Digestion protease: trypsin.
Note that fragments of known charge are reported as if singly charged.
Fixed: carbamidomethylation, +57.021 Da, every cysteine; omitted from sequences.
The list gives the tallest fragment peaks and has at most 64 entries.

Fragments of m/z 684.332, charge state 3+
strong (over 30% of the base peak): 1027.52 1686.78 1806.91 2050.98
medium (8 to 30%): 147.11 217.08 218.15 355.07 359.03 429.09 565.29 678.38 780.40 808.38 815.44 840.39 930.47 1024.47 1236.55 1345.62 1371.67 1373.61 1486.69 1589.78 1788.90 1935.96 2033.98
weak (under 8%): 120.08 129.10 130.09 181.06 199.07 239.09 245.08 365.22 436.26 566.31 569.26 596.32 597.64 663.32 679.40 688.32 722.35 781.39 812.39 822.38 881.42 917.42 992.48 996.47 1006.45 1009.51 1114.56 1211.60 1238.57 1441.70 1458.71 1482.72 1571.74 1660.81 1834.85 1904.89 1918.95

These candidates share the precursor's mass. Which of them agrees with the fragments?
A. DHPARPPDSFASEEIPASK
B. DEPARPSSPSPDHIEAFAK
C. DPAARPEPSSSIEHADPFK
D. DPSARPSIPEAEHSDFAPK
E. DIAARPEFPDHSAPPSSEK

Chosen: B (DEPARPSSPSPDHIEAFAK).

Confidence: confident
Peaks accounted for: 120.08 is imm F, 129.10 is y1-H2O, 130.09 is y1-NH3, 147.11 is y1, 217.08 is a2, 218.15 is y2, 245.08 is b2, 365.22 is y3, 436.26 is y4, 565.29 is y5, 569.26 is b5, 596.32 is internal-PARPSS, 678.38 is y6, 808.38 is b15^2+, 812.39 is a8, 815.44 is y7, 822.38 is b8-H2O, 840.39 is b8, 917.42 is b17^2+, 930.47 is y8, 996.47 is a10, 1006.45 is b10-H2O, 1009.51 is y9-H2O, 1024.47 is b10, 1027.52 is y9, 1114.56 is y10, 1211.60 is y11, 1236.55 is b12, 1345.62 is a13, 1373.61 is b13, 1458.71 is a14, 1482.72 is y14, 1486.69 is b14, 1686.78 is b16, 1788.90 is y17-H2O, 1806.91 is y17, 1904.89 is b18, 1918.95 is y18-NH3, 1935.96 is y18, 2050.98 is precursor